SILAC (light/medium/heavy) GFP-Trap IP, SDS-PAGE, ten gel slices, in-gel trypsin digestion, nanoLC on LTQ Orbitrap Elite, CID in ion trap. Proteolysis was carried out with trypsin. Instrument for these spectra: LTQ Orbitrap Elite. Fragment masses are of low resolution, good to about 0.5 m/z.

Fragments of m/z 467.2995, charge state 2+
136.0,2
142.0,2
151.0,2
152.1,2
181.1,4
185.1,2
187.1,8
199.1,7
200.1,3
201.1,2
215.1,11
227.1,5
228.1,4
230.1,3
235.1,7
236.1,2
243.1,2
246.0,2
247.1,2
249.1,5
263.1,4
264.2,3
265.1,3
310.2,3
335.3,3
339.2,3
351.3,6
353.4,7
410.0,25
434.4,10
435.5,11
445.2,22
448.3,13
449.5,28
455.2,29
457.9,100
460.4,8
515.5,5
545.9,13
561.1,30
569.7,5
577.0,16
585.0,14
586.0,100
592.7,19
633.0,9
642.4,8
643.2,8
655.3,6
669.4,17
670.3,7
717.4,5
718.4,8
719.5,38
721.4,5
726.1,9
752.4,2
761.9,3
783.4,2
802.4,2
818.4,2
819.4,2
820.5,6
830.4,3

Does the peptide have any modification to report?
Yes, this peptide carries a SILAC label on K9.

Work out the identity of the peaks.
335.3: y3, 434.4: y4, 719.5: y7, 820.5: y8, 215.1: b2, 187.1: a2, 642.4: a7, 457.9: precursor-H2O 2+

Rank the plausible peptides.
LTGEVVALK(+4), confident, 99%

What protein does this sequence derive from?
Cyclin-dependent kinase 2 (CDK2, P24941), residues 25 to 33.